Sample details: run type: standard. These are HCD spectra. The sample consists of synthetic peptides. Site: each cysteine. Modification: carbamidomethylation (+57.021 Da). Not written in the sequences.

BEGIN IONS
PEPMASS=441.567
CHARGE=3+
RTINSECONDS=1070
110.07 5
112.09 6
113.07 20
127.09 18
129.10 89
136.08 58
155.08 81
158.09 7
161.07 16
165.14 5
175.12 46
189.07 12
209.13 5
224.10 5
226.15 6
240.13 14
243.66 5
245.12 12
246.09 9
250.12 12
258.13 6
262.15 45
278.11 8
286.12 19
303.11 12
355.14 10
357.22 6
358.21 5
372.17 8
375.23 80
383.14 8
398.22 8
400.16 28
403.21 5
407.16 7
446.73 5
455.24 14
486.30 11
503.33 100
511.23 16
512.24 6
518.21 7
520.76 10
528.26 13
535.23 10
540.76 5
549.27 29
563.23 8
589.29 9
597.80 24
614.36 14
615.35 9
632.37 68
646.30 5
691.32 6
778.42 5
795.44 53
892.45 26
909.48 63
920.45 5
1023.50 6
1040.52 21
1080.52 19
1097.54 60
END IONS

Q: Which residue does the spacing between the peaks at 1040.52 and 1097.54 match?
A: The residue mass of glycine (G) is 57.02, which matches the gap of 57.02.

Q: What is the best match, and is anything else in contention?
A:
1) KPGMNYEKLSR (prob. 0.99)

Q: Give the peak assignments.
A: 175.12 is y1 | 262.15 is y2 | 375.23 is y3 | 503.33 is y4 | 632.37 is y5 | 795.44 is y6 | 398.22 is y6²⁺ | 909.48 is y7 | 455.24 is y7²⁺ | 1040.52 is y8 | 520.76 is y8²⁺ | 1097.54 is y9 | 549.27 is y9²⁺ | 597.80 is y10²⁺ | 226.15 is b2 | 528.26 is b5 | 691.32 is b6 | 158.09 is y1-NH3 | 245.12 is y2-NH3 | 357.22 is y3-H2O | 358.21 is y3-NH3 | 486.30 is y4-NH3 | 243.66 is y4-NH3²⁺ | 614.36 is y5-H2O | 615.35 is y5-NH3 | 892.45 is y7-NH3 | 446.73 is y7-NH3²⁺ | 1023.50 is y8-NH3 | 1080.52 is y9-NH3 | 540.76 is y9-NH3²⁺ | 589.29 is y10-NH3²⁺ | 209.13 is b2-NH3 | 511.23 is b5-NH3 | 127.09 is int PG-CO | 155.08 is int PG | 161.07 is int GM-CO | 189.07 is int GM | 246.09 is int MN | 250.12 is int NY-CO | 278.11 is int NY | 286.12 is int PGM | 303.11 is int GMN | 400.16 is int PGMN | 407.16 is int NYE | 563.23 is int PGMNY | 112.09 is Imm-R-NH3 | 136.08 is Imm-Y

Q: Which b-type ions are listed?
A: b2, b5 and b6.

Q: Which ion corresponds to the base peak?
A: Ion y4 is the peak at m/z 503.33: the last 4 residues (KLSR), charge 1+.

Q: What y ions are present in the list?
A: y1, y2, y3, y4, y5, y6, y7, y8, y9 and y10.